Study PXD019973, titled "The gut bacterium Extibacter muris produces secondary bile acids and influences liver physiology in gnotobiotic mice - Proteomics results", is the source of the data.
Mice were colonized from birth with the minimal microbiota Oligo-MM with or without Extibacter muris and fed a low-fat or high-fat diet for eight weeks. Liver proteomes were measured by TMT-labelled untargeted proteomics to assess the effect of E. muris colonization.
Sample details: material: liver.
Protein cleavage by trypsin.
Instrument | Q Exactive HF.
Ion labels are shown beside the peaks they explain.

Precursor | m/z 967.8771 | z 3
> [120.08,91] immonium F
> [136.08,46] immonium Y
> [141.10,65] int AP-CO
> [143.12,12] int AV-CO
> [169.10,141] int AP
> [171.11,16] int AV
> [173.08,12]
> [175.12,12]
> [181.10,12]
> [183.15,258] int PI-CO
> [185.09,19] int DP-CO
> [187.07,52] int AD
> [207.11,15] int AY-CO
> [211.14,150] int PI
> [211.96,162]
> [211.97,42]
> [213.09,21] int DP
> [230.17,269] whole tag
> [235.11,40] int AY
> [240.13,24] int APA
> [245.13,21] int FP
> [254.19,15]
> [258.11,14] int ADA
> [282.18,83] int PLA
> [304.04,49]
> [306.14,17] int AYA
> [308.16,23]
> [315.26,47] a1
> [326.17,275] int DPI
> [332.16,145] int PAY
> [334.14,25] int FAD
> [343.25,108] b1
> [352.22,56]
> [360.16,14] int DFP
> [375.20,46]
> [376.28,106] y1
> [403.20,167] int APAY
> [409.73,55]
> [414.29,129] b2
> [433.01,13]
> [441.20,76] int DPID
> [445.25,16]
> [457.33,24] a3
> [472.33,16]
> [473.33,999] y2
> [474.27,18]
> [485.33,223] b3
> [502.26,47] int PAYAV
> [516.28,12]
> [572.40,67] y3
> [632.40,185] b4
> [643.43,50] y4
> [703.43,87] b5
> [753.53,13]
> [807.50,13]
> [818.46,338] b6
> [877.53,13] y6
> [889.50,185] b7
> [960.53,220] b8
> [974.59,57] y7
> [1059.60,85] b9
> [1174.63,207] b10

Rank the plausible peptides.
  [TMT6plex]-IAAFADAAVDPIDFPLAPAYAVPK[TMT6plex] - 99%